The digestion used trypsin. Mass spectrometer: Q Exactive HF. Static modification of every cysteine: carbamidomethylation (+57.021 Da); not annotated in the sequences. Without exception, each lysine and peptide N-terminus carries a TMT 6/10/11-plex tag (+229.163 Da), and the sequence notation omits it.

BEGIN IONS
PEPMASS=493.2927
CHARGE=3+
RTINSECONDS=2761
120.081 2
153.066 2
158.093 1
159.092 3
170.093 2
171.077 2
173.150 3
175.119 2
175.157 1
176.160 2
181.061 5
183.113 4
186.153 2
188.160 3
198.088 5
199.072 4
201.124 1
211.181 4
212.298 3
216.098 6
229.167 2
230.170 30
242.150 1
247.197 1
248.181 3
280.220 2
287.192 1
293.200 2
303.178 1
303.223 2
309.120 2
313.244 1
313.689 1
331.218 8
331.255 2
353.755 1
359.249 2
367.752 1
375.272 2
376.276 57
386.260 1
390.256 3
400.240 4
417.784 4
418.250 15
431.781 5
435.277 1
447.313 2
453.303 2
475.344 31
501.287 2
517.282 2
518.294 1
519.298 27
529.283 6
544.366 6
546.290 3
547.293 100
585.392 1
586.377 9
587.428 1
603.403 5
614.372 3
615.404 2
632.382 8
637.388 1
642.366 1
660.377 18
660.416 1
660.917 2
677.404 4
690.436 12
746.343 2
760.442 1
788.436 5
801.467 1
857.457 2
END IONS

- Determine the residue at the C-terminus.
  Lysine, i.e. K.

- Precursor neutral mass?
  It comes to 1476.856 Da, via (m/z − 1.00728) × 3.

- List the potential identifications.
  1. TSEIQSQVK: near certain

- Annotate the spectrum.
    198.088 internal QS-H2O
  216.098 internal QS
  230.170 intact tag
  242.150 internal IQ
  303.223 a1+
  331.218 b1+
  359.249 y1-NH3+
  376.276 y1+
  390.256 a2+
  400.240 b2-H2O+
  418.250 b2+
  475.344 y2+
  519.298 a3+
  529.283 b3-H2O+
  547.293 b3+
  585.392 y3-H2O+
  586.377 y3-NH3+
  603.403 y3+
  632.382 a4+
  642.366 b4-H2O+
  660.377 b4+
  690.436 y4+
  760.442 a5+
  788.436 b5+
  801.467 y5-NH3+
  857.457 b6-H2O+

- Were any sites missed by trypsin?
  Missed cleavages: none.